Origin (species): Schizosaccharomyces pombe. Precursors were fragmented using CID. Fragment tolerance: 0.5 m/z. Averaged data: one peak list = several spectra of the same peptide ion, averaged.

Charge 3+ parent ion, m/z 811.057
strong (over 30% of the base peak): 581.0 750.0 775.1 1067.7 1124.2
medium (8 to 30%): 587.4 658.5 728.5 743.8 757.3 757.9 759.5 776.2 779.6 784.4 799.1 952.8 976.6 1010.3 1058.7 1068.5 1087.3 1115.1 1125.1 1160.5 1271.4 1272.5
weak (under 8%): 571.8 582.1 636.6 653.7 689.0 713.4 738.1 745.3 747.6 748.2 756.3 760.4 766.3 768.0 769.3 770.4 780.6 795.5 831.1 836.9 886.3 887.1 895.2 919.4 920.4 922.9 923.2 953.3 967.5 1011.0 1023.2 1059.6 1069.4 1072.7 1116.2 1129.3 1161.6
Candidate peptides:
* AILDDDQFHTDPSGC(cam)TATVVLR: 0.99
Elemental formula: C103H163N29O37S; Calculated monoisotopic mass: 2430.1485 Da; Matched intensity: 59%; Bonds covered: 15 of 21; Organism: Schizosaccharomyces pombe; Residues whose order the peaks leave open: A1-I2, F8-H9, T10-D11, P12-S13, T18-V19, L21-R22
Ions assigned:
m/z 581.0: y11++
m/z 587.4: y5
m/z 658.5: y6
m/z 689.0: y13++
m/z 728.5: b13++
m/z 750.0: y20+++
m/z 757.3: y14++ or b14++
m/z 759.5: y7
m/z 760.4: y7 M+1
m/z 831.1: y15++
m/z 836.9: b15++
m/z 895.2: y16++
m/z 919.4: y8
m/z 920.4: y8 M+1
m/z 922.9: b17++
m/z 952.8: y17++
m/z 976.6: y9
m/z 1010.3: y18++
m/z 1023.2: b19++
m/z 1058.7: y19-H2O++
m/z 1067.7: y19++
m/z 1072.7: b20++
m/z 1115.1: y20-H2O++
m/z 1124.2: y20++
m/z 1160.5: y11
m/z 1161.6: y11 M+1
m/z 1271.4: b11
m/z 1272.5: b11 M+1